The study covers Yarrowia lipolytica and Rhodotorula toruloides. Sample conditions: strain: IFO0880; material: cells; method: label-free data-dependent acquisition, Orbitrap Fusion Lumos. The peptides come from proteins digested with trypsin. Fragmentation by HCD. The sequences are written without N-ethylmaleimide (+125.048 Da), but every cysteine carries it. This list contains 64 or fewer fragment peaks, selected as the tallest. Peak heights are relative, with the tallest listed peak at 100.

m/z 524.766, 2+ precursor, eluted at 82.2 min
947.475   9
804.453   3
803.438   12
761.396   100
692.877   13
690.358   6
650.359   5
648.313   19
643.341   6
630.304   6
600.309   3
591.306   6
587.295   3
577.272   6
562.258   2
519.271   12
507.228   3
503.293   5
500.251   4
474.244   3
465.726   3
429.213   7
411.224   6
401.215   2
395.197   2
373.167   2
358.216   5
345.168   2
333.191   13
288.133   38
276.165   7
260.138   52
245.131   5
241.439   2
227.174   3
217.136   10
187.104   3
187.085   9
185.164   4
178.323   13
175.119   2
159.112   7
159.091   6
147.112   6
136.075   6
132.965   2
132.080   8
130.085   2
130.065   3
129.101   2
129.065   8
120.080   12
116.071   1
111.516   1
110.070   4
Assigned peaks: 147.112: y1 +K, 333.191: y2 +W, 519.271: y3 +W, 648.313: y4 +E, 761.396: y5 +L, 947.475: y6 +W, 474.244: y6++, 288.133: b2 +TW, 401.215: b3 +L, 129.101: y1-H2O, 130.085: y1-NH3, 630.304: y4-H2O, 465.726: y6-NH3++, 260.138: a2, 345.168: internal-WW-CO, 373.167: internal-WW, 429.213: internal-WLE, 159.091: W immonium
ID: TWLEWWK (near certain, 99%)
Modified residues: none; Chemical formula: C54H69N11O11; Bond coverage: 6 of 6; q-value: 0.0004; Precursor neutral mass: 1047.517 Da